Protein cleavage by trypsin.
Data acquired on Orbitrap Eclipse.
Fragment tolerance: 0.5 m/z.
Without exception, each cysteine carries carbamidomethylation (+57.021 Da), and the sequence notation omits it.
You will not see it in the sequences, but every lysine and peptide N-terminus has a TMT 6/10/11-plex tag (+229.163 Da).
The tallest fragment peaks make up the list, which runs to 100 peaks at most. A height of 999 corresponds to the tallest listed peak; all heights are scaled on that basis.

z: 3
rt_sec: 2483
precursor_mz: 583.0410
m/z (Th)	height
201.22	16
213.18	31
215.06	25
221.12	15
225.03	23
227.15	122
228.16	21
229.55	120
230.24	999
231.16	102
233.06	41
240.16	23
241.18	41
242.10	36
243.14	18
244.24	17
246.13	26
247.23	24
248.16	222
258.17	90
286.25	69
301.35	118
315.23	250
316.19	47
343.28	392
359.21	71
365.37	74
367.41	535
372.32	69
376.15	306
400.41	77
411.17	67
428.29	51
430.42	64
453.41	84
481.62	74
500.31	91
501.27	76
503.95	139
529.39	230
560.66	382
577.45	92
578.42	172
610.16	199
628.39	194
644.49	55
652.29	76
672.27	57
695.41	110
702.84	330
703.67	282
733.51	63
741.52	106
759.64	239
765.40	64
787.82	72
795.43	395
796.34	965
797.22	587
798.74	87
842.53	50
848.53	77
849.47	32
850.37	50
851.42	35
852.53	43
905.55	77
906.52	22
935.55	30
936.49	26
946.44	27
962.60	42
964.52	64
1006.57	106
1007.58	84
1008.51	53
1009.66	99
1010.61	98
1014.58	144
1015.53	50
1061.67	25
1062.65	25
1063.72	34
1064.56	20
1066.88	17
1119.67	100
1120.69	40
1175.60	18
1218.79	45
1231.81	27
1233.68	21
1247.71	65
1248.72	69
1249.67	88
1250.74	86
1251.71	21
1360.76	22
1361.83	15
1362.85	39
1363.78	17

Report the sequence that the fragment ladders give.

With a charge of 3+, the precursor at m/z 583.0410 amounts to 1746.101 Da as a neutral molecule.

Starting from water plus a proton (19.018), the y series reads from the C-terminus:
y1 376.15: +357.13 = K(+229.16)
y2 733.51: +357.36 = K(+229.16)
y3 848.53: +115.02 = D
y4 905.55: +57.02 = G
y5 1006.57: +101.02 = T
y6 1119.67: +113.10 = L/I
y7 1218.79: +99.12 = V
Step from the last y ion to MH+: 528.32 = perhaps L/I + W, after taking off the terminal +229.16 (order unknown)

From the N-terminus, the b series, with one proton (1.007) as its origin:
b1 343.28: +342.27 = L/I with the terminal +229.16
b2 529.39: +186.11 = W
b3 628.39: +99.00 = V
b4 741.52: +113.13 = L/I
b5 842.53: +101.01 = T
b7 1014.58: +172.05 = perhaps A + T, or D + G (order unknown)
Taking water and the last b ion from MH+ leaves 714.52 = tentatively K(+229.16) + K(+229.16)

IWVLTGDKK is the matched peptide, and its calculated mass is 1746.101 Da. The steps do not tell L from I, so the letters chosen there are not shown by the ladders.

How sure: very high, 99%
Matched peaks: y1 = 376.15, y2 = 733.51, y2++ = 367.41, y3 = 848.53, y4 = 905.55, y4++ = 453.41, y5 = 1006.57, y5++ = 503.95, y6 = 1119.67, y6++ = 560.66, y7 = 1218.79, y7++ = 610.16, y8++ = 702.84, b1 = 343.28, b2 = 529.39, b3 = 628.39, b4 = 741.52, b5 = 842.53, b7 = 1014.58, y1-NH3 = 359.21, a1 = 315.23, y3 isotope = 849.47, y4 isotope = 906.52, y5 isotope = 1007.58, b7 isotope = 1015.53, y6 isotope = 1120.69